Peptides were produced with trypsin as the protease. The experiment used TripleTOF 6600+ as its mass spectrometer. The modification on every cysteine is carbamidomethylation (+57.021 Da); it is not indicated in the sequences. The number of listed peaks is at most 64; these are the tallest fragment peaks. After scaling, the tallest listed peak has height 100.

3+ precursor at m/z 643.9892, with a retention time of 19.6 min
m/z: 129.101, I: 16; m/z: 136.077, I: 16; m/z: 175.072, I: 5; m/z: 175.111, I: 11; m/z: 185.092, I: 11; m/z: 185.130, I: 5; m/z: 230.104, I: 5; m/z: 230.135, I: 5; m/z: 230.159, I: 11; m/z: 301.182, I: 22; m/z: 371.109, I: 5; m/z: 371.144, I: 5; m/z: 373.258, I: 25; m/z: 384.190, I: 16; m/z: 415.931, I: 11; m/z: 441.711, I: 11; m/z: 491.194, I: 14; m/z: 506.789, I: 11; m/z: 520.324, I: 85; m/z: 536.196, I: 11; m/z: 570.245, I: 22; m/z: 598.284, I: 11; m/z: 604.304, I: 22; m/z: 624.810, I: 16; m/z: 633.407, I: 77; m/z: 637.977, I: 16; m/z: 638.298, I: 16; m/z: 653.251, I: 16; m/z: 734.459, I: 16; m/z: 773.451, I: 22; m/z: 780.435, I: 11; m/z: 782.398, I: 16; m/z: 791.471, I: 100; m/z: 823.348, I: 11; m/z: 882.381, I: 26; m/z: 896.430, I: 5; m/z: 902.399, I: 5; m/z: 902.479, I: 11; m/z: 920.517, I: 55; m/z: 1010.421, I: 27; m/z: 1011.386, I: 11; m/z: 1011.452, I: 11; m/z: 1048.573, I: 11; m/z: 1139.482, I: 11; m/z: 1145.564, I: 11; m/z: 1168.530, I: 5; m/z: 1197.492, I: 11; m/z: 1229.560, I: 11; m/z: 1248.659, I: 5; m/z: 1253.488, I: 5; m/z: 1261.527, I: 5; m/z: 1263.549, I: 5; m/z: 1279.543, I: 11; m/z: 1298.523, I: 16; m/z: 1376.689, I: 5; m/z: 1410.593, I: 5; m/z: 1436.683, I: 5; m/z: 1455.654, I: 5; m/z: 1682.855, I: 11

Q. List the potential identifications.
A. TKASSEYDQEGTIFVVR 99%

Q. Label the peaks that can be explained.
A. imm Y = 136.077, int. SS = 175.072, b3 = 301.182, y3 = 373.258, y4 = 520.324, int. EYDQ = 536.196, b10++ = 570.245, b6 = 604.304, y5 = 633.407, parent-H2O+++ = 637.977, y6 = 734.459, y7 = 791.471, b8 = 882.381, y8 = 920.517, y9 = 1048.573, b10 = 1139.482, b12-H2O = 1279.543

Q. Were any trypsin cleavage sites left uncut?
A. Yes; the enzyme missed 1, after K2.